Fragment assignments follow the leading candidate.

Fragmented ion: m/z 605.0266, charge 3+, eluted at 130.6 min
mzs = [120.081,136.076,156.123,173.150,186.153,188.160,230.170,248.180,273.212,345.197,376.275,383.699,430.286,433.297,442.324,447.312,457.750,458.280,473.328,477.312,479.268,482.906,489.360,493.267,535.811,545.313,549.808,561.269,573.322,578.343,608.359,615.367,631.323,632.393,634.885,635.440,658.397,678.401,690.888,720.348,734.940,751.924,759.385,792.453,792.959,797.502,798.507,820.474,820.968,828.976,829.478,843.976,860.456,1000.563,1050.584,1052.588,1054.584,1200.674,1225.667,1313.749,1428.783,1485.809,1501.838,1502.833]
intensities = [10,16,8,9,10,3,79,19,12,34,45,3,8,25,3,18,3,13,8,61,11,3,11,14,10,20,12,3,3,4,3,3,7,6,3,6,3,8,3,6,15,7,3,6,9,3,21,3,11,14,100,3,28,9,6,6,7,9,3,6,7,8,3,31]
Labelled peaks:
m/z 376.275: y1
m/z 433.297: y2
m/z 477.312: y4^2
m/z 578.343: y6^2
m/z 634.885: y7^2
m/z 678.401: y8^2
m/z 734.940: y9^2
m/z 345.197: b1
m/z 458.280: b2
m/z 545.313: b3
m/z 658.397: b4
m/z 860.456: b6
m/z 690.888: b8^2
m/z 430.286: a2
m/z 136.076: immonium Y
m/z 230.170: tag ion
Sequences that fit: {"[+229.1629]-DISLSDYK[+229.1629]GK[+229.1629]": "almost certain"}
Mods: a TMT 6/10/11-plex tag on the N-terminus, a TMT 6/10/11-plex tag on K8 and a TMT 6/10/11-plex tag on K10 | Chemical formula: C73[13C]12H140N15[15N]3O24 | Theoretical neutral mass: 1812.0601 Da | Precursor error: -1.2 ppm | Share of listed intensity explained: 43% | Bond coverage: 7 of 9

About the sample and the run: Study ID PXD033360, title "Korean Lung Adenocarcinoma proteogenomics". Sample species: Homo sapiens. The protease used was trypsin. Mass spectrometer Q Exactive, fragmentation HCD.